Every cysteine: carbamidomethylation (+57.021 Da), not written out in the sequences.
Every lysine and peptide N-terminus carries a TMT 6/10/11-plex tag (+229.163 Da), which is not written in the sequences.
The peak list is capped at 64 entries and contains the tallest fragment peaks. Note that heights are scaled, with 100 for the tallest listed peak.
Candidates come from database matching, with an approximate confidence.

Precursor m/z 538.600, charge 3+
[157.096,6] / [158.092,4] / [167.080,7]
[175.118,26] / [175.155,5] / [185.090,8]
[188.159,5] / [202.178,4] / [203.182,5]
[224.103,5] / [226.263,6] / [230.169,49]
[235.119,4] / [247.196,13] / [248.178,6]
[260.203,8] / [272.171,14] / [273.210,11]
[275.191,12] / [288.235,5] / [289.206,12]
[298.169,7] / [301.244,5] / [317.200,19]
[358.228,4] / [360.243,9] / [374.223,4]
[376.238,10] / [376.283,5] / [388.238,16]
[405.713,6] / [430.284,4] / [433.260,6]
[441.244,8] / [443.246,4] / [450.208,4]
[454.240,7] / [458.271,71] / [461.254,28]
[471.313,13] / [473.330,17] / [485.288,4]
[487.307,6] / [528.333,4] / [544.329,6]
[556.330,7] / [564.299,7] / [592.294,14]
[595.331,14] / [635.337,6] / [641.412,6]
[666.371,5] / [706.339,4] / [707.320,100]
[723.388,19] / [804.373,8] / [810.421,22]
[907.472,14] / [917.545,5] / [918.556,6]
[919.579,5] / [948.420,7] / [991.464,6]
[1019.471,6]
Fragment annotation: 175.118 = y_1 | 458.271 = y_4 | 595.331 = y_5 | 298.169 = y_5 2+ | 666.371 = y_6 | 723.388 = y_7 | 810.421 = y_8 | 405.713 = y_8 2+ | 907.472 = y_9 | 454.240 = y_9 2+ | 317.200 = b_1 | 374.223 = b_2 | 461.254 = b_3 | 592.294 = b_4 | 707.320 = b_5 | 804.373 = b_6 | 948.420 = b_8 | 1019.471 = b_9 | 158.092 = y_1-NH3 | 441.244 = y_4-NH3 | 443.246 = b_3-H2O | 289.206 = a_1 | 433.260 = a_3 | 564.299 = a_4 | 991.464 = a_9 | 157.096 = internal PS-CO | 167.080 = internal PS-H2O | 185.090 = internal PS | 235.119 = internal HP | 450.208 = internal PSGAH | 230.169 = tag ion
Putative peptide: SGSMDPSGAHPSVR
ID confidence: 99%
Competing matches: -
Mods: only the fixed ones | Calculated mass: 1612.7830 Da | Backbone bonds with an ion: 11 of 13 | From protein: KH domain-containing, RNA-binding, signal transduction-associated protein 1 (KHDRBS1, Q07666) | Protein positions: 18-31 | Residues the ladder does not order: P11-V13

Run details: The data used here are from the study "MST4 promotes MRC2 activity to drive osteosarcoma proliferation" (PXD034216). Sampled organism(s): Homo sapiens. The enzyme used for digestion was trypsin. Spectra from Orbitrap Fusion, fragmentation method HCD.